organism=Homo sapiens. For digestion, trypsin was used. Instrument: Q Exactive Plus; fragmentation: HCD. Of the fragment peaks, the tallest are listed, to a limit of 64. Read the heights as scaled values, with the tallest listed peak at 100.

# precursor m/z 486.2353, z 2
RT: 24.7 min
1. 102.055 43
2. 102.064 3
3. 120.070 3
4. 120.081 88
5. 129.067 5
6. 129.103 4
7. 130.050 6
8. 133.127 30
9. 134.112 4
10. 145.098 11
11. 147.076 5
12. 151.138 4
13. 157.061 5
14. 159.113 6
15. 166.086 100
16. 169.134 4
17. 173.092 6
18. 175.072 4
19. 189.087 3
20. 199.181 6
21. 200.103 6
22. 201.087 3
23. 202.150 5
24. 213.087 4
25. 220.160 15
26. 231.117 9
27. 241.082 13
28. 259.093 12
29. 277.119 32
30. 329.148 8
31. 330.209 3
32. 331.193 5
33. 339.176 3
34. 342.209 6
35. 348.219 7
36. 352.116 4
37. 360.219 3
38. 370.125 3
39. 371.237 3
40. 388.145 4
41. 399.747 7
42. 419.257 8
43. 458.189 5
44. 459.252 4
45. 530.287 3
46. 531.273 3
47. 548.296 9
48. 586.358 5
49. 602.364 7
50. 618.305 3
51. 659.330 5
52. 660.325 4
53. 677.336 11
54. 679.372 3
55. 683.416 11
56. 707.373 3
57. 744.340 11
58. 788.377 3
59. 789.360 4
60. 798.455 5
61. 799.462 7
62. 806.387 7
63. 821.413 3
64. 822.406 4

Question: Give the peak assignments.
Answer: 166.086 y1 | 220.160 b2 | 348.219 b3 | 419.257 b4 | 548.296 b5 | 677.336 b6 | 339.176 b6(2+) | 806.387 b7 | 277.119 y2-H2O | 202.150 b2-H2O | 330.209 b3-H2O | 331.193 b3-NH3 | 530.287 b5-H2O | 531.273 b5-NH3 | 659.330 b6-H2O | 660.325 b6-NH3 | 788.377 b7-H2O | 789.360 b7-NH3 | 173.092 int(AE-CO) | 200.103 int(QA) | 201.087 int(AE) | 241.082 int(EE-H2O) | 259.093 int(EE) | 329.148 int(QAE) | 458.189 int(QAEE) | 102.055 imm. E | 120.081 imm. F

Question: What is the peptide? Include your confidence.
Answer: SK(+4)QAEEEF
P(correct): 0.99

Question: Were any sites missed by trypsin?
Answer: Count: 0.

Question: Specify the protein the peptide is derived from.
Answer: Threonine--tRNA ligase 1, cytoplasmic (TARS1, P26639), residues 716 to 723.

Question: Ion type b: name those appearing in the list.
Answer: b2, b3, b4, b5, b6 and b7.